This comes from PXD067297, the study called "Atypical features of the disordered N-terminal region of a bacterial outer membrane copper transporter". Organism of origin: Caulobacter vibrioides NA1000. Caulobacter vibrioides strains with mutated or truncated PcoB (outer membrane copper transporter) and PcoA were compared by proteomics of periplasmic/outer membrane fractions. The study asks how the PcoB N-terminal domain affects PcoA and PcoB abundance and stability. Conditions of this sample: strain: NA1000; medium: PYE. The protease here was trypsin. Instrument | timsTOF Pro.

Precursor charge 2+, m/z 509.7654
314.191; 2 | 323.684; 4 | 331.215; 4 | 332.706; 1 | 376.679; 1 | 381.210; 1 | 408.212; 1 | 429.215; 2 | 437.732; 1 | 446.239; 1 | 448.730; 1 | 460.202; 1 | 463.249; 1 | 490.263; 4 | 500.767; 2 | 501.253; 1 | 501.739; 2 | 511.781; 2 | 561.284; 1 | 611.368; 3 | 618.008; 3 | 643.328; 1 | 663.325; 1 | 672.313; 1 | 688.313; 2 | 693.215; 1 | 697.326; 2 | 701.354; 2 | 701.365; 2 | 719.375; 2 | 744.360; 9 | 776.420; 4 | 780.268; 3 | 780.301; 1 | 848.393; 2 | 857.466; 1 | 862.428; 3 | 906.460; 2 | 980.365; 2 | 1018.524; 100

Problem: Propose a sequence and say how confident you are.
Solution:
1) SGLDSLDRR | 0.99

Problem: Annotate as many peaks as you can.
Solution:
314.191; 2 y2-NH3+ | 323.684; 4 y5++ | 331.215; 4 y2+ | 332.706; 1 ? | 376.679; 1 ? | 381.210; 1 ? | 408.212; 1 ? | 429.215; 2 y3-NH3+ | 437.732; 1 y7++ | 446.239; 1 y3+ | 448.730; 1 ? | 460.202; 1 b5+ | 463.249; 1 ? | 490.263; 4 ? | 500.767; 2 prec-H2O++ | 501.253; 1 prec-NH3++ | 501.739; 2 ? | 511.781; 2 ? | 561.284; 1 ? | 611.368; 3 ? | 618.008; 3 ? | 643.328; 1 ? | 663.325; 1 ? | 672.313; 1 ? | 688.313; 2 b7+ | 693.215; 1 ? | 697.326; 2 ? | 701.354; 2 ? | 701.365; 2 ? | 719.375; 2 ? | 744.360; 9 y6-NH3+ | 776.420; 4 ? | 780.268; 3 ? | 780.301; 1 ? | 848.393; 2 ? | 857.466; 1 ? | 862.428; 3 ? | 906.460; 2 ? | 980.365; 2 ? | 1018.524; 100 prec+

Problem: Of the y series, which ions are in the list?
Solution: y2, y3, y5 and y7.

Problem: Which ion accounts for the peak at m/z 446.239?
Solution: You are looking at y3+ at m/z 446.239, which corresponds to the last 3 residues (DRR), charge 1+.